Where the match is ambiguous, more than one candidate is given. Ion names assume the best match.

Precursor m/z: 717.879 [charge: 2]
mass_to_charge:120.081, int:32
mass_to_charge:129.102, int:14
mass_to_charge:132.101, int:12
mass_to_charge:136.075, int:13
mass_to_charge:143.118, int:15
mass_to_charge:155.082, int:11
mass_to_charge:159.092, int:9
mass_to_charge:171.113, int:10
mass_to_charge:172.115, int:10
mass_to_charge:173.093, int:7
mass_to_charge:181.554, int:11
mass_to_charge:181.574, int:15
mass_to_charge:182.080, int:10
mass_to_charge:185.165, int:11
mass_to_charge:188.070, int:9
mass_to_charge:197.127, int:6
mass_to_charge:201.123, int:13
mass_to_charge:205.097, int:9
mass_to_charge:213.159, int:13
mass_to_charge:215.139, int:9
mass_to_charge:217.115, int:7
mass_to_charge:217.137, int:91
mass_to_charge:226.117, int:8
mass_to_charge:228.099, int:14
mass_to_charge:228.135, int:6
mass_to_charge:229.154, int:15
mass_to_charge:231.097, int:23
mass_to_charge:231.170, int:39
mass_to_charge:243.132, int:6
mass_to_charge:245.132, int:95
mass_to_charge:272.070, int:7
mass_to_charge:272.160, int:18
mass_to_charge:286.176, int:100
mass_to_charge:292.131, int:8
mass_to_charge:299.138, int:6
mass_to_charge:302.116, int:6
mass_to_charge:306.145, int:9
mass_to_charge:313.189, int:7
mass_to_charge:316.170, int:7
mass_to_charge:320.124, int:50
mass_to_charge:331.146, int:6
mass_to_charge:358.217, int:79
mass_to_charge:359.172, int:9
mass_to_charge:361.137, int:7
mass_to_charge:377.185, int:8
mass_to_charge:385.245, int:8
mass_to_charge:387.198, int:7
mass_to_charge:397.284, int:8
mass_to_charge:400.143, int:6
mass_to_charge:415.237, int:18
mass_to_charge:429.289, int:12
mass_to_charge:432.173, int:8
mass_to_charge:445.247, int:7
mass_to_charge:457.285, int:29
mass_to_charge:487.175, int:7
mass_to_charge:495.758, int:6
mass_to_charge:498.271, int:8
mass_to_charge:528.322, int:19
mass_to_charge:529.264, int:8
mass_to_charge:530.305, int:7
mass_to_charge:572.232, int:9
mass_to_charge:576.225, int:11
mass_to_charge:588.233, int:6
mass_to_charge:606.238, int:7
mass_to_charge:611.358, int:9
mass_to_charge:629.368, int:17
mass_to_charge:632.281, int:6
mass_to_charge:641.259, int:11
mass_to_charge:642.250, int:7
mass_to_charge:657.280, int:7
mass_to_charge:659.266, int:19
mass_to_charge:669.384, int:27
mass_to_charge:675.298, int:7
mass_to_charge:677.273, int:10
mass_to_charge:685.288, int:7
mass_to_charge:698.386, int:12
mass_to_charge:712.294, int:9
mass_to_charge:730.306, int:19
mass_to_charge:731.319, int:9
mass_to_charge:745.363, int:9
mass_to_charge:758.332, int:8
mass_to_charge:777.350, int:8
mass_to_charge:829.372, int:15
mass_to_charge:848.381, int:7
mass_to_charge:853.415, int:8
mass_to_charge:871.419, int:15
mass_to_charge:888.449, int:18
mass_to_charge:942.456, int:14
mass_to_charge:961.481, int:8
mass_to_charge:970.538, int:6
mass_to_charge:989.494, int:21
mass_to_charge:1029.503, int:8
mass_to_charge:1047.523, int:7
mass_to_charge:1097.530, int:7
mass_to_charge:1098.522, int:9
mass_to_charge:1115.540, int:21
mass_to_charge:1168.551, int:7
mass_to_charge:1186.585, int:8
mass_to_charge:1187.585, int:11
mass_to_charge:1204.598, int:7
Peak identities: y1 at 132.101, y2 at 231.170, b2 at 245.132, b3 at 358.217, b4 at 457.285, b5 at 528.322, b6 at 629.368, b9 at 888.449, b10 at 989.494, b13 at 1204.598, y2-H2O at 213.159, b6-H2O at 611.358, b7-H2O at 698.386, b12-H2O at 1115.540, b13-H2O at 1186.585, a2 at 217.137, a4 at 429.289, int. VAT at 272.160, int. TSGD at 361.137, int. LVAT at 385.245, int. ILVA at 397.284, b13-H2O isotope at 1187.585
Matches:
1. MILVATSGDTGSAVL: 0.99
PTMs: none; Calculated monoisotopic mass: 1433.7436 Da; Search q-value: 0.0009; Protein's organism: Homo sapiens; Neutral mass: 1433.743 Da; Stretches of unproven order: M1-I2, S7-D9, G11-A13

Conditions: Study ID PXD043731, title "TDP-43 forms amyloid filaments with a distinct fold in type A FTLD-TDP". The sample is from Homo sapiens. The proteins were cleaved with chymotrypsin. The mass spectrometer used was Orbitrap Eclipse, with HCD as the fragmentation method.